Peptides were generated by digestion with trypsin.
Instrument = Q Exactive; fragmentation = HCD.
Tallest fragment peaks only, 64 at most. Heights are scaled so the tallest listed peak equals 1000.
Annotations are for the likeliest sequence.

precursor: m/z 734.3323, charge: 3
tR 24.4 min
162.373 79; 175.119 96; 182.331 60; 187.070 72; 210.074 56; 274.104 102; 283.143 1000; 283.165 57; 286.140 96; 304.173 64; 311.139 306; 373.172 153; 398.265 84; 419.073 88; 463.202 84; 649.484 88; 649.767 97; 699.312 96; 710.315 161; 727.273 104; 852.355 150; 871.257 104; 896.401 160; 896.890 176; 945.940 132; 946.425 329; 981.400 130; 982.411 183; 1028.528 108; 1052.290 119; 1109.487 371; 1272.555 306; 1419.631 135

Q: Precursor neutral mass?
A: The m/z less the proton mass (1.00728), all multiplied by 3, is 2199.975 Da.

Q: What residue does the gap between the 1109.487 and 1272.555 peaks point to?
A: Between the peaks lies a gap of 163.068, matching tyrosine (Y), for which the residue mass is 163.063.

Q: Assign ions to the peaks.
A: 175.12 (y1 +R); 852.36 (y6); 981.40 (y7 +E); 1109.49 (y8 +K); 1272.56 (y9 +Y); 1419.63 (y10 +F); 710.32 (y10^2); 896.40 (y14^2); 945.94 (y15^2 +V); 311.14 (b2 +YF); 283.14 (a2); 187.07 (internal-GE); 274.10 (internal-SGE); 286.14 (internal-GEV); 373.17 (internal-VSGE)

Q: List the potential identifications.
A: YFVSGEVFYKEENC(cam)HHR [99%]